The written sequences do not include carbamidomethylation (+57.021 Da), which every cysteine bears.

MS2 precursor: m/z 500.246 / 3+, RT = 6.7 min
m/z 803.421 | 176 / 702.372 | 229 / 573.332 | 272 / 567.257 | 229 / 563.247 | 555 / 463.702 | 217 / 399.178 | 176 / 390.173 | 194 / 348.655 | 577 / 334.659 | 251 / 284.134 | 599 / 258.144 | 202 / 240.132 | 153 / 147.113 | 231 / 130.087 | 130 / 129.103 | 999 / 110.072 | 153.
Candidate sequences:
  TGRHDETEAQVQK (prob. 99%)
Modifications: none | Formula: C60H99N21O24 | Calculated monoisotopic mass: 1497.7172 Da | Intensity explained: 92% | Bond coverage: 6 of 12 | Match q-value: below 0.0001 | Measured neutral mass: 1497.716 Da | Order taken from the database: T1-D5, A9-Q10, V11-Q12
Fragment ions:
- y1, 147.113
- y5, 573.332
- y6, 702.372
- y7, 803.421
- b5, 567.257
- b5^2, 284.134
- b6^2, 348.655
- b7^2, 399.178
- b8^2, 463.702
- b10^2, 563.247
- y1-18, 129.103
- y1-17, 130.087
- y2-17, 258.144
- b7-18^2, 390.173
- immonium H, 110.072

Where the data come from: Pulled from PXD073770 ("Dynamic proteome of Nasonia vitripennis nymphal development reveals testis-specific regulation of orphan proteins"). Sample: Nasonia vitripennis. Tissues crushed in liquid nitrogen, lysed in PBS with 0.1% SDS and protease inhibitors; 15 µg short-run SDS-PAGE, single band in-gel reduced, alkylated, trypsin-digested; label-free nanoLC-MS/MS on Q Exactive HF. The protease used was trypsin. Tandem mass spectra were obtained on Q Exactive HF.